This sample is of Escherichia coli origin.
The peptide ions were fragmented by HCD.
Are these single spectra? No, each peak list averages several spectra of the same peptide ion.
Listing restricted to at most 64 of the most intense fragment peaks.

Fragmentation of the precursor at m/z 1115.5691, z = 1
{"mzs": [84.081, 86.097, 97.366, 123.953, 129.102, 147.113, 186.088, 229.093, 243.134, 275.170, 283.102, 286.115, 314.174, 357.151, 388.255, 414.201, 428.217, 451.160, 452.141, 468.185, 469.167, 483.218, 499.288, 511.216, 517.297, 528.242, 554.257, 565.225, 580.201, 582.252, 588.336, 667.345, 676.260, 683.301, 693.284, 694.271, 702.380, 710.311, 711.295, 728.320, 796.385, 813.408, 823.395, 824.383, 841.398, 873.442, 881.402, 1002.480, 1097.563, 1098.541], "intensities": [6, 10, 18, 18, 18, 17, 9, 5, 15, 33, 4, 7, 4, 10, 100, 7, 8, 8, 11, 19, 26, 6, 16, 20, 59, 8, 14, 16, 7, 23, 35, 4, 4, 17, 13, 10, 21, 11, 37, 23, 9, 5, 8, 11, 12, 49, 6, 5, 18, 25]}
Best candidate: LEGNNAELGAK
P(correct): 99%
Alternative assignments: none close
Elemental formula: C46H78N14O18 | Calculated monoisotopic mass: 1114.5619 Da | Organism: Escherichia coli
What each peak is: 147.113 y1, 275.170 y3, 388.255 y4, 517.297 y5, 588.336 y6, 702.380 y7, 873.442 y9, 1002.480 y10, 243.134 b2, 414.201 b4, 528.242 b5, 728.320 b7, 841.398 b8, 129.102 y1-H2O, 499.288 y5-H2O, 511.216 b5-NH3, 582.252 b6-NH3, 710.311 b7-H2O, 711.295 b7-NH3, 823.395 b8-H2O, 824.383 b8-NH3, 881.402 b9-NH3, 813.408 a8, 1097.563 precursor-H2O, 1098.541 precursor-NH3, 186.088 int(NA), 229.093 int(NN), 286.115 int(GNN), 314.174 int(AEL), 357.151 int(GNNA), 428.217 int(NAEL), 84.081 imm K-NH3, 86.097 imm L/I